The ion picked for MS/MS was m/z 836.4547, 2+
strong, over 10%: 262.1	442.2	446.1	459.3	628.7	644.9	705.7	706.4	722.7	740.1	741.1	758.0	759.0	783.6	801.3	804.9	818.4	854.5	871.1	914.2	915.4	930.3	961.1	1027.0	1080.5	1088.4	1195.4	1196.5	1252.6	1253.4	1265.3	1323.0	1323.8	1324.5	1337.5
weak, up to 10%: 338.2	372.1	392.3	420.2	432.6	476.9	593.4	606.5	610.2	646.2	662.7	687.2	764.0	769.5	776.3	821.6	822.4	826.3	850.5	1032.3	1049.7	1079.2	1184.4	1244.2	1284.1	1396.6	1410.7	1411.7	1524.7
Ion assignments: 262.1 b2, 372.1 y3-NH3, 420.2 b4, 476.9 b5, 644.9 b7, 662.7 y13^2, 687.2 y6-NH3, 705.7 y14^2, 740.1 b8-H2O, 741.1 b8-NH3, 758.0 b8, 759.0 b8 iso1, 801.3 y7, 871.1 b9, 914.2 y8, 915.4 y8 iso1, 1079.2 b11-H2O, 1080.5 y10-H2O or b11-NH3, 1184.4 b12, 1195.4 y11, 1196.5 y11 iso1, 1252.6 y12, 1253.4 y12 iso1, 1323.8 y13, 1396.6 b14, 1410.7 y14
First choice: NFSAGPAILPESVLEK (confidence 0.99)
Error: +4.1 ppm | Matched intensity: 62% | Cleavages seen: 9 of 15 | Source protein: Phosphoserine aminotransferase (serC, A0A2T5IN74) | Species: Trichococcus patagoniensis | Precursor neutral mass: 1670.895 Da | Order not shown by the fragments: N1-F2, P6-A7, P10-S12, V13-L14, E15-K16

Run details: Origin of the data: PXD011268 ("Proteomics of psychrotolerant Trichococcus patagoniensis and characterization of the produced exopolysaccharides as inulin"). This one is from Trichococcus patagoniensis. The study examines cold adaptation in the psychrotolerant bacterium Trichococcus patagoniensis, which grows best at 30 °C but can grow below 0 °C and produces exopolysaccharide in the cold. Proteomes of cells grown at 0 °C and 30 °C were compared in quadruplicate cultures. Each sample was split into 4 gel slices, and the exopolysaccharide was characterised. Digestion protease: trypsin. The spectra come from LTQ Orbitrap, and fragmentation was by CID. Low-resolution MS/MS; allow 0.5 m/z on fragment masses.